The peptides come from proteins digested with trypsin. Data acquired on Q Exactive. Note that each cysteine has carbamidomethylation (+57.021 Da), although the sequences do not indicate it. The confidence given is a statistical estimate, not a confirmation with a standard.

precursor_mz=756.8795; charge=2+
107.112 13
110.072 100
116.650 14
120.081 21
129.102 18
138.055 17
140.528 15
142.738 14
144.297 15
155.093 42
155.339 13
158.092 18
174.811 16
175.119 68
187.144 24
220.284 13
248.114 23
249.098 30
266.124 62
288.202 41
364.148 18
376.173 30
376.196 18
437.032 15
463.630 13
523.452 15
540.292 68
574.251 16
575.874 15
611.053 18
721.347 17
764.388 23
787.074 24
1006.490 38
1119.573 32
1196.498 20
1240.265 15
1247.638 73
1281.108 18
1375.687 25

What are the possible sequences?
* HQQINQAFEELR - confident, 99%

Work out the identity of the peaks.
110.072 -> imm. H, 120.081 -> imm. F, 158.092 -> y_1-NH3, 175.119 -> y_1, 248.114 -> b_2-H2O, 249.098 -> b_2-NH3, 266.124 -> b_2, 288.202 -> y_2, 376.173 -> b_3-H2O, 764.388 -> y_6, 1006.490 -> y_8, 1119.573 -> y_9, 1247.638 -> y_10, 1375.687 -> y_11

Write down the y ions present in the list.
y1, y2, y6, y8, y9, y10 and y11.

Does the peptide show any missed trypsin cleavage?
Missed cleavages: none.

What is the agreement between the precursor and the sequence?
Using the theoretical m/z of 756.8813, one obtains an error of -2.4 ppm.

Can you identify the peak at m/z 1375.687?
m/z 1375.687 is assigned as y_11, that is, the last 11 residues (QQINQAFEELR), charge 1+.